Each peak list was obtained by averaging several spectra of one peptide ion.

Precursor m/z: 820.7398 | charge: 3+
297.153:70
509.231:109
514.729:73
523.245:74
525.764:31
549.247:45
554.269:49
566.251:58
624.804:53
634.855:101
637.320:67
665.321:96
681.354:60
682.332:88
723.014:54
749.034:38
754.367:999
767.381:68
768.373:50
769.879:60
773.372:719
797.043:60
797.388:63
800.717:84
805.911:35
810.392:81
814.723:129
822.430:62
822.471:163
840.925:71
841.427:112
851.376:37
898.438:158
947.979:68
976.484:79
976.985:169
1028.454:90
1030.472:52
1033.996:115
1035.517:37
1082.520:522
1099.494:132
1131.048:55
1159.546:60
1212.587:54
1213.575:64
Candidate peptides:
1. AAGPPDGVDAALNVLASMQQQNHR - 99%
Calculated mass: 2459.1976 Da; Matched intensity: 82%; Bonds covered: 18 of 23; Order not shown by the fragments: N13-V14, S17-M18, Q21-R24
Annotated peaks:
- y21^3, 754.367
- y22^3, 773.372
- y20^2, 1082.520
- y18^2 M+1, 976.985
- y16^2, 898.438
- y9, 1099.494
- precursor-H2O^3, 814.723
- y19^2, 1033.996
- y15^2 M+1, 841.427
- b6, 509.231
- b8, 665.321
- y8, 1028.454
- y5, 682.332
- y6, 810.392
- y18^2, 976.484
- y8^2, 514.729
- y15^2, 840.925
- b4, 297.153
- y17^2, 947.979
- a8, 637.320
- y10 M+1, 1213.575
- y23^3 M+1, 797.388
- y23^3, 797.043
- y22^2, 1159.546
- y13^2, 769.879
- b7, 566.251
- y21^2, 1131.048
- y10, 1212.587
- y4, 554.269
- b10, 851.376
- b12, 1035.517

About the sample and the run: Origin (species): Zea mays. Method used for fragmentation: CID.